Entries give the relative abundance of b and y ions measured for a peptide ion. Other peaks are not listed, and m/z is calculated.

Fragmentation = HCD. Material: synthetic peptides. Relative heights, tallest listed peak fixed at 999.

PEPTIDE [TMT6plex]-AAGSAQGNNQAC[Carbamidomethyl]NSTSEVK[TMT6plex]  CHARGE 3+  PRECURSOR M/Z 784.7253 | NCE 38
301.207 260 b1
372.244 230 b2
376.276 999 y1
429.266 270 b3
475.344 539 y2
516.298 769 b4
587.335 699 b5
604.387 310 y3
691.419 430 y4
715.394 619 b6
772.415 310 b7
792.466 230 y5
879.498 120 y6
886.458 300 b8
993.541 130 y7
1000.501 180 b9
1128.560 90 b10
1153.572 120 y8
1199.597 60 b11
1224.609 60 y9

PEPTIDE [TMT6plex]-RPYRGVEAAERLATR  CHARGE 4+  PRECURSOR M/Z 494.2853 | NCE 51
175.119 999 y1
193.639 40 b1 2+
268.168 50 b4 3+
276.167 190 y2
308.698 160 y5 2+
320.198 30 b6 3+
323.697 20 b3 2+
347.204 490 y3
363.212 130 b7 3+
386.271 110 b1
386.891 30 b8 3+
401.748 50 b4 2+
408.738 40 y7 2+
430.259 30 b5 2+
444.257 200 y8 2+
453.584 30 b10 3+
460.288 519 y4
479.793 50 b6 2+
508.778 80 y9 2+
543.312 20 b12 3+
544.314 240 b7 2+
558.312 70 y10 2+
579.833 110 b8 2+
586.823 120 y11 2+
615.351 40 b9 2+
646.387 80 b3
679.873 120 b10 2+
1016.548 30 y9

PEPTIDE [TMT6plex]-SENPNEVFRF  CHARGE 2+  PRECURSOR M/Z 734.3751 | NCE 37
166.086 150 y1
317.202 220 b1
322.187 100 y2
406.208 150 y6 2+
446.245 480 b2
469.256 100 y3
560.288 999 b3
568.324 240 y4
651.836 170 b9 2+
657.341 70 b4
697.367 90 y5
771.383 280 b5
900.426 829 b6
908.462 519 y7
999.494 330 b7
1022.505 350 y8
1146.563 100 b8
1151.548 120 y9

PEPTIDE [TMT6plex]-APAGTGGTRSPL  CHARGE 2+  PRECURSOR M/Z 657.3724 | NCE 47
132.102 10 y1
229.155 759 y2
301.207 999 b1
316.187 110 y3
398.260 80 b2
469.297 130 b3
472.288 50 y4
499.783 90 b9 2+
526.319 140 b4
573.336 20 y5
627.366 90 b5
630.357 20 y6
684.388 70 b6
687.378 70 y7
741.409 120 b7
788.426 30 y8
842.457 50 b8
845.448 90 y9
916.485 100 y10
1013.537 240 y11
1085.590 30 b10

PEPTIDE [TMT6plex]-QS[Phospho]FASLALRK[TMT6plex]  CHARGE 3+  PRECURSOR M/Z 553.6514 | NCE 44
120.081 210 Imm-F
266.692 70 y2 2+
323.234 60 y3 2+
358.229 480 b1
358.753 60 y4 2+
376.276 999 y1
415.295 70 y5 2+
458.811 90 y6 2+
494.329 150 y7 2+
567.863 230 y8 2+
645.461 40 y3
716.498 60 y4
987.651 70 y7
1134.720 40 y8

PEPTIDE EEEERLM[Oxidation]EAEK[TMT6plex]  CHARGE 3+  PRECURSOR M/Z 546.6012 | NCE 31
259.092 80 b2
288.681 30 y3 2+
376.276 609 y1
426.720 40 y5 2+
505.318 999 y2
561.313 190 y7 2+
576.355 410 y3
625.834 260 y8 2+
690.356 599 y9 2+
705.398 260 y4
754.877 60 y10 2+
786.363 40 b6
852.433 20 y5